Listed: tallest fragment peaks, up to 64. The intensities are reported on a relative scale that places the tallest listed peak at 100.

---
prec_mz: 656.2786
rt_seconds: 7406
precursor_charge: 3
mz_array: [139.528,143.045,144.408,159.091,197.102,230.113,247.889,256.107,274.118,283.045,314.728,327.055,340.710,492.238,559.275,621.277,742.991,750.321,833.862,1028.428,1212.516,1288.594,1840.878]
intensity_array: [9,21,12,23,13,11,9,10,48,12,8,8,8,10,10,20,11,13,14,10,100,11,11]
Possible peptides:
1. DWTQSHPSFMEEMWR (confidence 90%)
Formula: C87H119N23O26S2
Calculated monoisotopic mass: 1965.8138 Da
Error: +0.1 ppm
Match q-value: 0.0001
Protein: Aldehyde dehydrogenase 16 family, member A1 (aldh16a1, A0A671X9Q7)
Organism: Sparus aurata
Precursor neutral mass: 1965.814 Da
Order not fixed by the main ion series: D1-H6, P7-S8, F9-M10, M13-R15
Assigned peaks: y9 at 1212.516 | a2 at 274.118 | imm(W) at 159.091 | y4 at 621.277 | y5 at 750.321 | internal-TQ at 230.113 | y7 at 1028.428 | y3 at 492.238

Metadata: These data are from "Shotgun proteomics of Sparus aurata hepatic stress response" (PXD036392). The material is from Sparus aurata. Conditions of this sample: material: liver; trial: net handling; time: 45 days. Digestion protease: trypsin. Instrument for these spectra: Q Exactive.